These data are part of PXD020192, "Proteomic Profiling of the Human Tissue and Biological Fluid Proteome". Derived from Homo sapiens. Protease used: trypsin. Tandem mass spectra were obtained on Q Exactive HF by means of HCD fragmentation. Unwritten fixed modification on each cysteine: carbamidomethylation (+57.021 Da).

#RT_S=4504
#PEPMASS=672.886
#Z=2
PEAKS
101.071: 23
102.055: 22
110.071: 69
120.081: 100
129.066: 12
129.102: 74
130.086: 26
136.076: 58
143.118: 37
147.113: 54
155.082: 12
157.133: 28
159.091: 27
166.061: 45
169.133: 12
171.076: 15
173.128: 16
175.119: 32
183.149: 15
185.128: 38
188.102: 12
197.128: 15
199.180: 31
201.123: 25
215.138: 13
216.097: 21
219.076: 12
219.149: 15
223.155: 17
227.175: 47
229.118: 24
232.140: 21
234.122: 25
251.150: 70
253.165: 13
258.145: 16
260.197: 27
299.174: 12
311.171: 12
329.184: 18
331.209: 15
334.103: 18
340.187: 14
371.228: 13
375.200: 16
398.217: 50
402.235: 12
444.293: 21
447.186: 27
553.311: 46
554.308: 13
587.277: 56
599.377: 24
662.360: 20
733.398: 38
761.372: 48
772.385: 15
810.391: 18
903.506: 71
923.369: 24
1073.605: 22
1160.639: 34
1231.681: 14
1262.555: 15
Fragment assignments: 175.119 is y1 | 232.140 is y2 | 331.209 is y3 | 444.293 is y4 | 662.360 is y5 | 733.398 is y6 | 903.506 is y8 | 1073.605 is y10 | 1160.639 is y11 | 1231.681 is y12 | 185.128 is b2 | 329.184 is b4 | 311.171 is b4-H2O | 157.133 is a2 | 216.097 is internal ASG | 258.145 is internal SGL | 159.091 is immonium W
Hits: {"IASGLGLAW[Dioxidation]IVGR": "90%"}
PTMs: dioxidation on W9; Explained intensity: 25%; Precursor neutral mass: 1343.757 Da